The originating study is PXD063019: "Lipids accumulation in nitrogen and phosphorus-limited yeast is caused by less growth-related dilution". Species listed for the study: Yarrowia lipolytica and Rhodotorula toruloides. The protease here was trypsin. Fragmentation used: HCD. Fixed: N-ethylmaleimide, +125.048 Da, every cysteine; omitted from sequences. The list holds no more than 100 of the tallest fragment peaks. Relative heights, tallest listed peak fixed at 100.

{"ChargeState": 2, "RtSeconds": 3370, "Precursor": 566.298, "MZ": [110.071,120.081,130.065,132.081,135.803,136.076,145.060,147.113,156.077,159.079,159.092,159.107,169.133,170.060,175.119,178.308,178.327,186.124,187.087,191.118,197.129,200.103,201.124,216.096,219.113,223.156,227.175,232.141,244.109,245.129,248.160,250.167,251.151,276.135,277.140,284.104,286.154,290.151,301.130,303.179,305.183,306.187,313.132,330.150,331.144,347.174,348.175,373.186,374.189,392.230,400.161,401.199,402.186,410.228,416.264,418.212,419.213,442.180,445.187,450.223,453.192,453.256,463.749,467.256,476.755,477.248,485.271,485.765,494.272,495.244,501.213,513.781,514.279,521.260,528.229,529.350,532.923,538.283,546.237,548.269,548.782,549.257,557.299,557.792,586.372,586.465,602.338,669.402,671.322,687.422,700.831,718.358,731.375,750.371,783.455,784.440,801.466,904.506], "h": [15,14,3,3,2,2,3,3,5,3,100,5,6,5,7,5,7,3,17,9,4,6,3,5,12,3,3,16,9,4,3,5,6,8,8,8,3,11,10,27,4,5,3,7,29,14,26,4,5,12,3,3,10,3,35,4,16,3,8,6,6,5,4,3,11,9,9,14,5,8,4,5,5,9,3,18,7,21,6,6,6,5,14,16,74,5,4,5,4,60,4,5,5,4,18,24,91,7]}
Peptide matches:
1. SGWNTGLLAGR	99%
Modifications: none; Elemental formula: C49H78N16O15; Theoretical neutral mass: 1130.5833 Da; Backbone bonds with an ion: 9 of 10; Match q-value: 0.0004; Observed mass: 1130.581 Da; Order taken from the database: S1-G2
Peak labels: {"b2": 145.060, "internal TG": 159.079, "immonium W": 159.092, "y1": 175.119, "internal LL": 227.175, "y2": 232.141, "internal GW": 244.109, "y3-NH3": 286.154, "internal WN": 301.130, "y3": 303.179, "b3-H2O": 313.132, "b3": 331.144, "y8-H2O²⁺": 392.230, "y4": 416.264, "b4": 445.187, "y9-H2O²⁺": 485.271, "y9-NH3²⁺": 485.765, "y9²⁺": 494.272, "y10-H2O²⁺": 513.781, "y10-NH3²⁺": 514.279, "b5-H2O": 528.229, "y5": 529.350, "b5": 546.237, "prec-H2O²⁺": 557.299, "prec-NH3²⁺": 557.792, "y6": 586.372, "y7-H2O": 669.402, "y7": 687.422, "y8-H2O": 783.455, "y8-NH3": 784.440, "y8": 801.466}